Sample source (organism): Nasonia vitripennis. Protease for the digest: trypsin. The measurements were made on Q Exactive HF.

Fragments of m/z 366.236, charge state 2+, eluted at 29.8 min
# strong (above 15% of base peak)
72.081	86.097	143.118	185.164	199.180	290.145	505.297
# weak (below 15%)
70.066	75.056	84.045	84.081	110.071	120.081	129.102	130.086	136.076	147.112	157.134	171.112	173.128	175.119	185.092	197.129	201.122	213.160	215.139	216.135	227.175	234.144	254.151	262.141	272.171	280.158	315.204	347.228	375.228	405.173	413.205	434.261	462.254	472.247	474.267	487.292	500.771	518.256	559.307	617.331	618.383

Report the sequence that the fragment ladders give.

Neutral precursor mass: 730.457 Da, from m/z 366.236 at charge 2+.

y series read C-terminus first; origin at water plus a proton (19.018):
y1 147.112: +128.094 = K
y2 234.144: +87.032 = S
y3 347.228: +113.084 = L/I
y4 434.261: +87.033 = S
y5 505.297: +71.036 = A
y6 618.383: +113.086 = L/I
Gap from the last y ion to MH+: 113.08 = L/I

The peptide that matches is ILASLSK, with a calculated mass of 730.459 Da. These steps cannot tell L from I.

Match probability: 0.99
Peak annotations:
mz,ion
147.112,y1
234.144,y2
347.228,y3
434.261,y4
505.297,y5
618.383,y6
227.175,b2
129.102,y1-H2O
130.086,y1-NH3
216.135,y2-H2O
487.292,y5-H2O
199.180,a2
173.128,int(SL-CO)
201.122,int(SL)
84.081,immonium K-NH3
86.097,immonium L/I